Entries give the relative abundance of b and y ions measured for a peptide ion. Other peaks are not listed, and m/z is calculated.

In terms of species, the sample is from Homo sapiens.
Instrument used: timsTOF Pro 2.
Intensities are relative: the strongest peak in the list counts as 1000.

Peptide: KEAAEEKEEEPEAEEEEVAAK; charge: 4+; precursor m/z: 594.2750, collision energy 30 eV
218.150(162) [y2], 289.187(224) [y3], 323.674(259) [y6²⁺], 329.182(88) [b3], 388.255(388) [y4],
400.219(118) [b4], 452.717(226) [y8²⁺], 458.225(229) [b8²⁺], 517.298(862) [y5], 522.746(341) [b9²⁺],
529.262(203) [b5], 552.756(76) [y10²⁺], 587.267(926) [b10²⁺], 601.283(162) [y11²⁺], 635.794(621) [b11²⁺],
646.341(506) [y6], 658.304(253) [b6], 700.315(721) [b12²⁺], 735.833(920) [b13²⁺], 775.383(1000) [y7],
786.399(150) [b7], 800.355(244) [b14²⁺], 864.876(215) [b15²⁺], 904.426(450) [y8], 915.442(188) [b8],
929.397(203) [b16²⁺], 975.463(94) [y9], 987.937(282) [y17²⁺], 993.919(232) [b17²⁺], 1043.453(247) [b18²⁺],
1044.484(112) [b9], 1104.505(144) [y10], 1173.527(321) [b10], 1399.622(88) [b12]

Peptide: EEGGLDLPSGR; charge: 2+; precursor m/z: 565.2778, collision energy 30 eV
259.092(877) [b2], 416.225(1000) [y4], 486.219(918) [b5], 529.309(726) [y5], 601.246(781) [b6],
644.336(891) [y6], 714.330(343) [b7], 757.420(452) [y7], 814.442(356) [y8], 871.463(699) [y9],
955.437(466) [b10]

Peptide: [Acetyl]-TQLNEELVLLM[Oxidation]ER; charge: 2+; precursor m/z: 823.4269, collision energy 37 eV
272.124(1000) [b2], 385.208(539) [b3], 499.251(365) [b4], 564.281(282) [y4], 677.365(353) [y5],
1147.603(295) [y9], 1261.646(449) [y10], 1374.730(340) [y11], 1502.788(83) [y12]

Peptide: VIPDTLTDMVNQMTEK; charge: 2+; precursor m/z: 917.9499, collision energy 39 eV
377.203(1000) [y3], 636.302(369) [y5], 639.371(323) [b6], 750.345(738) [y6], 849.413(431) [y7],
980.454(600) [y8], 1095.481(861) [y9], 1196.529(477) [y10], 1410.660(892) [y12], 1525.687(723) [y13]

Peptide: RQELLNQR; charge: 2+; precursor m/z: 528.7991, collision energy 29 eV
414.210(381) [b3], 417.220(206) [y3], 527.294(532) [b4], 530.305(397) [y4], 640.378(373) [b5],
643.389(1000) [y5], 754.421(333) [b6], 772.431(659) [y6], 882.479(190) [b7], 900.490(563) [y7]

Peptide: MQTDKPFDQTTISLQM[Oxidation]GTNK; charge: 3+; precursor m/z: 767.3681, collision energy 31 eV
260.106(442) [b2], 361.154(293) [b3], 362.203(227) [y3], 419.225(318) [y4], 447.721(107) [y8²⁺],
476.181(99) [b4], 504.263(314) [y9²⁺], 546.245(504) [b9²⁺], 554.787(364) [y10²⁺], 566.260(236) [y5],
596.769(343) [b10²⁺], 605.311(252) [y11²⁺], 647.293(306) [b11²⁺], 669.340(194) [y12²⁺], 694.319(120) [y6],
703.835(231) [b12²⁺], 747.351(264) [b13²⁺], 803.893(223) [b14²⁺], 807.403(227) [y7], 848.397(227) [b7],
848.914(145) [y15²⁺], 867.922(50) [b15²⁺], 894.435(1000) [y8], 941.440(207) [b16²⁺], 963.424(227) [b8],
970.475(178) [y17²⁺], 1007.519(273) [y9], 1020.474(83) [b18²⁺], 1020.999(182) [y18²⁺], 1085.028(198) [y19²⁺],
1091.483(157) [b9], 1108.567(190) [y10], 1192.530(203) [b10], 1209.614(149) [y11]

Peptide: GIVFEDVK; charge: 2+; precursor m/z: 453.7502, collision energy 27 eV
246.181(145) [y2], 270.181(81) [b3], 361.208(107) [y3], 490.251(238) [y4], 637.319(335) [y5],
736.388(1000) [y6]

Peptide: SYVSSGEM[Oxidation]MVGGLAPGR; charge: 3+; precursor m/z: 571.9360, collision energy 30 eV
251.103(150) [b2], 329.193(196) [y3], 350.171(58) [b3], 400.230(198) [y4], 429.237(118) [y9²⁺],
437.203(61) [b4], 513.314(71) [y5], 570.336(126) [y6], 627.357(1000) [y7], 639.302(71) [y13²⁺],
682.818(89) [y14²⁺], 710.299(250) [b7], 726.426(179) [y8], 732.353(87) [y15²⁺], 857.335(161) [b8],
857.466(78) [y9], 988.375(32) [b9], 1004.502(50) [y10], 1087.443(35) [b10], 1133.544(37) [y11],
1190.566(33) [y12], 1201.486(76) [b12], 1277.598(15) [y13]

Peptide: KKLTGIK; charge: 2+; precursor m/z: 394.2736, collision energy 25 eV
257.197(224) [b2], 317.218(375) [y3], 370.281(570) [b3], 418.266(346) [y4], 471.329(101) [b4],
528.350(224) [b5], 531.350(937) [y5], 641.434(861) [b6], 659.445(1000) [y6]

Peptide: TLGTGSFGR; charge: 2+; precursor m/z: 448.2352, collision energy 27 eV
215.139(8) [b2], 232.140(7) [y2], 272.160(41) [b3], 373.208(9) [b4], 379.209(31) [y3],
430.230(19) [b5], 466.241(32) [y4], 523.262(145) [y5], 624.310(120) [y6], 664.330(22) [b7],
681.331(1000) [y7], 794.416(35) [y8]

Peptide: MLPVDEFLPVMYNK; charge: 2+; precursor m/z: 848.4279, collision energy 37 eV
245.132(316) [b2], 261.156(631) [y2], 342.185(368) [b3], 424.219(600) [y3], 441.253(474) [b4],
555.260(695) [y4], 556.280(737) [b5], 685.323(305) [b6], 751.381(1000) [y6], 832.391(389) [b7],
864.465(505) [y7], 945.475(663) [b8], 1011.533(284) [y8], 1140.576(105) [y9], 1141.596(221) [b10],
1255.603(242) [y10], 1272.637(547) [b11], 1451.724(663) [y12], 1549.743(116) [b13]

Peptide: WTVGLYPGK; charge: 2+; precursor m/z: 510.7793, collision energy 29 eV
288.134(239) [b2], 301.187(838) [y3], 444.224(155) [b4], 464.250(176) [y4], 557.308(172) [b5],
577.334(102) [y5], 634.356(366) [y6], 720.372(310) [b6], 733.424(1000) [y7], 834.472(472) [y8],
874.446(172) [b8]

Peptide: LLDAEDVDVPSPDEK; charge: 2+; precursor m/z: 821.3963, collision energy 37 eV
227.175(170) [b2], 276.155(129) [y2], 342.202(284) [b3], 391.182(95) [y3], 413.239(102) [b4],
488.235(253) [y4], 542.282(264) [b5], 575.267(241) [y5], 657.309(139) [b6], 672.320(1000) [y6],
756.377(151) [b7], 771.388(174) [y7], 871.404(183) [b8], 886.415(425) [y8], 970.473(527) [b9],
985.484(102) [y9], 1067.526(100) [b10], 1100.511(230) [y10], 1154.558(135) [b11], 1229.553(83) [y11],
1300.590(70) [y12], 1366.637(41) [b13], 1415.617(89) [y13], 1495.680(100) [b14]

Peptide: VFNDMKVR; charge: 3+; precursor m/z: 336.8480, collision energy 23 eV
267.165(226) [y4²⁺], 274.187(272) [y2], 324.679(261) [y5²⁺], 381.700(182) [y6²⁺], 402.282(459) [y3],
455.234(238) [y7²⁺], 476.214(126) [b4], 533.323(282) [y4], 648.350(510) [y5], 762.393(1000) [y6]